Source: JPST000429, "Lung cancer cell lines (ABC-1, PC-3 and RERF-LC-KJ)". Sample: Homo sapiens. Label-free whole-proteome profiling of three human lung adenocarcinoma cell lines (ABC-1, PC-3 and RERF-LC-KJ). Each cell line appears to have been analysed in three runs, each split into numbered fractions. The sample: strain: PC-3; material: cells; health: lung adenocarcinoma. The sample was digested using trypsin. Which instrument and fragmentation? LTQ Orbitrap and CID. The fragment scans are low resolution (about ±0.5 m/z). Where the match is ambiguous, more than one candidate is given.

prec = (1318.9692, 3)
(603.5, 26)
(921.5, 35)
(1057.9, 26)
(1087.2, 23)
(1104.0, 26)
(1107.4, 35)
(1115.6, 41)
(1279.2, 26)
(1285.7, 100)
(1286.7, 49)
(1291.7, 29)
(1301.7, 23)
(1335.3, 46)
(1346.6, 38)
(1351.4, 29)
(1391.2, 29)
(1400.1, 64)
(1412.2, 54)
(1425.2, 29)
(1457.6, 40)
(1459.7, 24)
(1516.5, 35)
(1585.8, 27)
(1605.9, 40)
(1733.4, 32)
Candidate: GDEVIEYDGEFSADTIVEFLLDVLEDPVELIEGER
Confidence: 60%
Alternatives: anything else, 40%
Observed mass: 3953.886 Da
Assignments: 603.5 y5 | 1057.9 y18^2+ | 1107.4 b10 | 1115.6 b20^2+ | 1279.2 b23^2+ | 1285.7 y11 | 1286.7 y11 13C | 1351.4 y24^2+ | 1391.2 b25-18^2+ | 1400.1 b25^2+ | 1425.2 y25^2+ | 1457.6 b26^2+ | 1733.4 b31^2+